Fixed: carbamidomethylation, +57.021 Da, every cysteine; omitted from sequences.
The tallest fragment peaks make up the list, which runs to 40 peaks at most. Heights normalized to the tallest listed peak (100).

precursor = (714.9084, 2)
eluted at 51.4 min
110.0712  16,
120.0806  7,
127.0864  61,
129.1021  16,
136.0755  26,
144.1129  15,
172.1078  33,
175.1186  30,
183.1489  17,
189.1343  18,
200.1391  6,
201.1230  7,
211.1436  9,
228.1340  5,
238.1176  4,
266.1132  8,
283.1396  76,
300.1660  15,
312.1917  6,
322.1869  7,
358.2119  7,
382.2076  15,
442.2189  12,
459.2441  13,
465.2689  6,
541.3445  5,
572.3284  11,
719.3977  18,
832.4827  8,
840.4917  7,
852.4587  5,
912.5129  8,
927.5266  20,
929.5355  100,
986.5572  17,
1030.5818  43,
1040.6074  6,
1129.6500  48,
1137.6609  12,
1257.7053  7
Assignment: (carb)-KQVTPLFIHFR (99%)
PTMs: carbamylation on the N-terminus; Formula: C68H105N19O15; Theoretical neutral mass: 1427.8038 Da; Bond coverage: 10 of 10; From protein: Aminopeptidase N (ANPEP, P15144); Protein positions: 724-734; Neutral mass: 1427.802 Da
Explained peaks:
929.5355 → y7
283.1396 → b2-NH3
1129.6500 → y9
1030.5818 → y8
172.1078 → b1
175.1186 → y1
719.3977 → y5
183.1489 → int. PL-CO
110.0712 → H immonium
144.1129 → a1
382.2076 → b3-NH3
300.1660 → b2
459.2441 → y3
442.2189 → y3-NH3
572.3284 → y4
211.1436 → int. PL
912.5129 → y7-NH3
832.4827 → y6
201.1230 → int. VT
322.1869 → y2
358.2119 → int. PLF
120.0806 → F immonium
1257.7053 → y10
465.2689 → y7++
312.1917 → int. TPL
200.1391 → int. QV-CO
228.1340 → int. QV

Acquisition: This sample is of Homo sapiens origin. Experimental condition: clinical group: histologically normal; time: adult; material: kidney; extract: SDS-PAGE gel protein fractionation; method: gel fractionation, LTQ Orbitrap Velos; fraction: 27. Protein cleavage by trypsin. The experiment used HCD for fragmentation.